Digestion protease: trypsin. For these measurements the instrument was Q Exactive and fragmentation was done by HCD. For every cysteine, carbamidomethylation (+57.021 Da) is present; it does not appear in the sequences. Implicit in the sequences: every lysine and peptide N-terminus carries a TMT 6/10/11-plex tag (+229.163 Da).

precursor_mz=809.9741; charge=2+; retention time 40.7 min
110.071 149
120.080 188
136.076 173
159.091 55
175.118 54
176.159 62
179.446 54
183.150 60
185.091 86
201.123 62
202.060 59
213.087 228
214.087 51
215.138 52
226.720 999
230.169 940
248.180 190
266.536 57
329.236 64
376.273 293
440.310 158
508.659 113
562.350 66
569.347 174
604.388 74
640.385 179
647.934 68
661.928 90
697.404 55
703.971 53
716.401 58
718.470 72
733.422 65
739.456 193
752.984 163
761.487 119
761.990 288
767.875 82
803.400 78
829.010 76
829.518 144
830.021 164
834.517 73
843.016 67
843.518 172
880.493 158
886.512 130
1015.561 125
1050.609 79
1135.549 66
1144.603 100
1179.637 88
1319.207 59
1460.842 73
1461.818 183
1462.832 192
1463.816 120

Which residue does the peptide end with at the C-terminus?
K (lysine).

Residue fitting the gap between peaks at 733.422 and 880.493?
Peak-to-peak difference 147.071; matches phenylalanine (F), residue mass 147.068.

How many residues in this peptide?
It contains 10 residues.

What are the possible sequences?
PIEAVFEEVK
Conf.: very high, 99%

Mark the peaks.
120.080 F immonium, 230.169 tag ion, 376.273 y(1), 440.310 b(2), 569.347 b(3), 604.388 y(3), 640.385 b(4), 716.401 y(4)-NH3, 733.422 y(4), 739.456 b(5), 880.493 y(5), 886.512 b(6), 1015.561 b(7), 1050.609 y(7), 1144.603 b(8), 1179.637 y(8)

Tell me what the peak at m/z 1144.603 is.
The annotation at m/z 1144.603 is b(8), which stands for the first 8 residues (PIEAVFEE), charge 1+.